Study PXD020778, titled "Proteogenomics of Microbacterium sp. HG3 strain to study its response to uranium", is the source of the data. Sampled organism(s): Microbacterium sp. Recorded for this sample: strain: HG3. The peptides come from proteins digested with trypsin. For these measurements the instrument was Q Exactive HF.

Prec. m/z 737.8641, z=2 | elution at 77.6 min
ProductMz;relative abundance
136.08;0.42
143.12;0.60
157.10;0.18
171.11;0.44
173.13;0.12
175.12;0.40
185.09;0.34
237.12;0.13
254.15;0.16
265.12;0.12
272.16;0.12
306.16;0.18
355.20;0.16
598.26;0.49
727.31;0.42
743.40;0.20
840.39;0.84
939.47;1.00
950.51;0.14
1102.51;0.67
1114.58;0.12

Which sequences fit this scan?
GLTTYVIEYEMR
Certainty: 0.99
Other candidates: none

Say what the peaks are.
939.47	y7+
840.39	y6+
1102.51	y8+
143.12	a2+
598.26	y4+
171.11	b2+
727.31	y5+
136.08	imm(Y)
175.12	y1+
306.16	y2+
254.15	b3-H2O+
355.20	b4-H2O+
237.12	TY-CO internal
265.12	TY internal
272.16	b3+